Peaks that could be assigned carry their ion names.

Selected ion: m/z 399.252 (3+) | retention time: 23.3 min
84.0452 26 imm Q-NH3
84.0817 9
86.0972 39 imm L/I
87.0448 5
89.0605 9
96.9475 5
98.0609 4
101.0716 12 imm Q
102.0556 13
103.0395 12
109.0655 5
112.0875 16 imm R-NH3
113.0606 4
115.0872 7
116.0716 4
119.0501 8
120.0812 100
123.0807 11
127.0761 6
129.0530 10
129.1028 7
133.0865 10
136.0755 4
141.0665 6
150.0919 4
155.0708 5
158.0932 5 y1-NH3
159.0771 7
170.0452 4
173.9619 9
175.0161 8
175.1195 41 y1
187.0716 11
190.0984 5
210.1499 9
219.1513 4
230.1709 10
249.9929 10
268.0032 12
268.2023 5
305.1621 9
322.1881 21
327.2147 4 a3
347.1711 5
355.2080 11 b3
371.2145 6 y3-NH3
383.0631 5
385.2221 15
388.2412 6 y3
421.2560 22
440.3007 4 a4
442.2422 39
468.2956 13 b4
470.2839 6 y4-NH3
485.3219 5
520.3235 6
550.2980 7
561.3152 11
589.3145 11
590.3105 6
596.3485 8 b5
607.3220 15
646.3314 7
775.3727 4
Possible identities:
1. (fo)-RGLLQLVGRR: outside chance, 30%
2. none of these: favoured, 70%
Neutral mass: 1194.734 Da

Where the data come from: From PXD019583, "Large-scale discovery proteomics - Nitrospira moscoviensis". Species: Nitrospira moscoviensis. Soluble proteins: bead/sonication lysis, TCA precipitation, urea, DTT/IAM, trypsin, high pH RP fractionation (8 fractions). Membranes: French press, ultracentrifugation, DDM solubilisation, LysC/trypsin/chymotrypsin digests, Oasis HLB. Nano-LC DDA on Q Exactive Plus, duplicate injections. Proteins were digested with trypsin.